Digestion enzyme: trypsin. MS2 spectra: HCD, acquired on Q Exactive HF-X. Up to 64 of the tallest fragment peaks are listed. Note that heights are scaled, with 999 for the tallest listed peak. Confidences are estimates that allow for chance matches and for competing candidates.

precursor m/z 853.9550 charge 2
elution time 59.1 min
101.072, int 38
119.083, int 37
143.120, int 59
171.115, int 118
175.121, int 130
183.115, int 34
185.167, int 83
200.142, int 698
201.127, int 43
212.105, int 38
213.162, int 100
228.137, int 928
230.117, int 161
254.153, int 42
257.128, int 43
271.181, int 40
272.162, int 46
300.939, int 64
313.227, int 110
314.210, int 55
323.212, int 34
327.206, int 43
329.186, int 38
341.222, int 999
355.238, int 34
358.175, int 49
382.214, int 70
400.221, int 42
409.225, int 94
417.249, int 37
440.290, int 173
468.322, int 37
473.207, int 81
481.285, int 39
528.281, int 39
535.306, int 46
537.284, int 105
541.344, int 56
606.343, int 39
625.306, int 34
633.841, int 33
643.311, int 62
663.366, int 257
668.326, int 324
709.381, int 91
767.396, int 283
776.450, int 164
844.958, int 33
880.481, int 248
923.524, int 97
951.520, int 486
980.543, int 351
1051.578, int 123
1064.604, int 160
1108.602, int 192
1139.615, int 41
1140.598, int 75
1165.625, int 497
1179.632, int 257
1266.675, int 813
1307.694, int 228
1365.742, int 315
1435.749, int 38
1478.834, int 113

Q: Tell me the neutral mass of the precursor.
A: Subtract 1.00728 from the m/z and multiply the result by 2: 1705.895 Da.

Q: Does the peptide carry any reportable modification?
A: No.

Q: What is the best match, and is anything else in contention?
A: VATQQDIALVMQSFR [strong, 90%]

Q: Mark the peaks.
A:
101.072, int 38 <immonium Q>
119.083, int 37 <none>
143.120, int 59 <a2>
171.115, int 118 <b2>
175.121, int 130 <y1>
183.115, int 34 <none>
185.167, int 83 <none>
200.142, int 698 <none>
201.127, int 43 <none>
212.105, int 38 <none>
213.162, int 100 <none>
228.137, int 928 <none>
230.117, int 161 <none>
254.153, int 42 <b3-18>
257.128, int 43 <none>
271.181, int 40 <none>
272.162, int 46 <b3>
300.939, int 64 <none>
313.227, int 110 <none>
314.210, int 55 <none>
323.212, int 34 <none>
327.206, int 43 <none>
329.186, int 38 <none>
341.222, int 999 <none>
355.238, int 34 <none>
358.175, int 49 <internal TQQ>
382.214, int 70 <b4-18>
400.221, int 42 <b4>
409.225, int 94 <y3>
417.249, int 37 <none>
440.290, int 173 <none>
468.322, int 37 <none>
473.207, int 81 <internal TQQD>
481.285, int 39 <none>
528.281, int 39 <b5>
535.306, int 46 <none>
537.284, int 105 <y4>
541.344, int 56 <none>
606.343, int 39 <none>
625.306, int 34 <b6-18>
633.841, int 33 <none>
643.311, int 62 <b6>
663.366, int 257 <none>
668.326, int 324 <y5>
709.381, int 91 <y12-18(2+)>
767.396, int 283 <y6>
776.450, int 164 <none>
844.958, int 33 <prec-18(2+)>
880.481, int 248 <y7>
923.524, int 97 <none>
951.520, int 486 <y8>
980.543, int 351 <none>
1051.578, int 123 <none>
1064.604, int 160 <y9>
1108.602, int 192 <none>
1139.615, int 41 <none>
1140.598, int 75 <none>
1165.625, int 497 <none>
1179.632, int 257 <y10>
1266.675, int 813 <none>
1307.694, int 228 <y11>
1365.742, int 315 <none>
1435.749, int 38 <y12>
1478.834, int 113 <none>